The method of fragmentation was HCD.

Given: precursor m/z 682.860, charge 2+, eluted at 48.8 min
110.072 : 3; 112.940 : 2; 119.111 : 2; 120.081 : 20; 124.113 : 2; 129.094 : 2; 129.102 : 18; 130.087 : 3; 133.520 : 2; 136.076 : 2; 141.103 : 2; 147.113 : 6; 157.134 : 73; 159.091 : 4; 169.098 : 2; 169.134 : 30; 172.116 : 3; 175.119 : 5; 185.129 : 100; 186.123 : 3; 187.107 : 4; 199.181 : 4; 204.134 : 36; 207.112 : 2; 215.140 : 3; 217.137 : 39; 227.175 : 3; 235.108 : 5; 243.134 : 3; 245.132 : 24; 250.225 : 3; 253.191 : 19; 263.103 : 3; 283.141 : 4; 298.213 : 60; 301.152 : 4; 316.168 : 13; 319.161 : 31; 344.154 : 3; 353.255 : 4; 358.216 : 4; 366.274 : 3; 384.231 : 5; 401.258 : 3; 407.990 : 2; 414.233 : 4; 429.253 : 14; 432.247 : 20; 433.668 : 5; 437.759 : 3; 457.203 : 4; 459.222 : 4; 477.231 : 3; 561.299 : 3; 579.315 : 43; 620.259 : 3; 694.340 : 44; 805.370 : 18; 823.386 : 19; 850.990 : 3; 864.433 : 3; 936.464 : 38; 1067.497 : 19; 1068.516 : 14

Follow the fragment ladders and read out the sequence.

Precursor record: m/z 682.860 | charge 2+ | neutral mass 1363.705 Da.

In the y series, reading runs from the C-terminus and begins at water plus a proton (19.018):
y1 147.113: +128.095 = K
y2 204.134: +57.021 = G
y3 319.161: +115.027 = D
y4 432.247: +113.086 = L/I
y5 579.315: +147.068 = F
y6 694.340: +115.025 = tentatively D
y7 823.386: +129.046 = E
y8 936.464: +113.078 = L/I
y9 1067.497: +131.033 = M
The whole peptide (MH+) lies 297.22 above the last y ion, matching unidentified residues

b series, read from the N-terminus, starting from a proton (1.007):
b2 185.129: +184.122 = a gap (could be A + L/I, in either order)
b3 298.213: +113.084 = L/I
b4 429.253: +131.040 = M

From these steps alone: [gap 184.122]LMLE[gap 115.025]FLDGK. L stands for leucine or isoleucine, which have the same mass.

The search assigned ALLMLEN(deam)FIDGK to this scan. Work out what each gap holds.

- AL: calculated 184.121, observed 184.122
- N(deam): calculated 115.027, observed 115.025
The peptide's calculated mass is 1363.706 Da.

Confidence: very high
Fragment matches: immonium F at 120.081 | y1-H2O at 129.102 | y1-NH3 at 130.087 | y1 at 147.113 | a2 at 157.134 | b2 at 185.129 | y2-H2O at 186.123 | y2-NH3 at 187.107 | internal LL-CO at 199.181 | y2 at 204.134 | internal LE-CO at 215.140 | internal LM-CO at 217.137 | internal LL at 227.175 | internal N(deam)F-CO at 235.108 | internal LE at 243.134 | internal LM at 245.132 | internal N(deam)F at 263.103 | b3 at 298.213 | y3-H2O at 301.152 | y3 at 319.161 | internal LLM at 358.216 | a4 at 401.258 | y4-H2O at 414.233 | b4 at 429.253 | y4 at 432.247 | y5-H2O at 561.299 | y5 at 579.315 | y6 at 694.340 | y7-H2O at 805.370 | y7 at 823.386 | y8 at 936.464 | y9 at 1067.497